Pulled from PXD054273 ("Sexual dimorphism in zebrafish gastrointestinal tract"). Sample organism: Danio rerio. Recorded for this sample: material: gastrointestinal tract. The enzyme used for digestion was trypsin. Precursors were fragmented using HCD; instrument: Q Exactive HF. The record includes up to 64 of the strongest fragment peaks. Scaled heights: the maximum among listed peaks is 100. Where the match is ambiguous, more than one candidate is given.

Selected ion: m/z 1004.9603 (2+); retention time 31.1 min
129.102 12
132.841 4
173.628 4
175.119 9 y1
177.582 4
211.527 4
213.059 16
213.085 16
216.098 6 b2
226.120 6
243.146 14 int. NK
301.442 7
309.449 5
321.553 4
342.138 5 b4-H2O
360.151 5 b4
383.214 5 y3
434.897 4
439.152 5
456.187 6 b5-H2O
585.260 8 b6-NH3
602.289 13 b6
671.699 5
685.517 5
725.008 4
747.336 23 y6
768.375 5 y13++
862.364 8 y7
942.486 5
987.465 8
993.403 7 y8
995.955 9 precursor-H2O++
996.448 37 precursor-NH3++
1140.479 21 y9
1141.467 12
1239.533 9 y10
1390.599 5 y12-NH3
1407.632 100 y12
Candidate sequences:
  NTGSNKPAVFMDC[+57.0215]GFHAR - 99%
Modifications: carbamidomethylation on C13
Molecular formula: C85H129N27O26S2
Theoretical neutral mass: 2007.9043 Da
Precursor error: +0.8 ppm
Explained intensity: 69%
From protein: Carboxypeptidase B (cpb1, F1QJN9)
Position in protein: 160-177
Protein's organism: Danio rerio
Observed mass: 2007.906 Da
Residues whose order the peaks leave open: N1-T2, G3-S4, P7-A8, C13-F15, H16-A17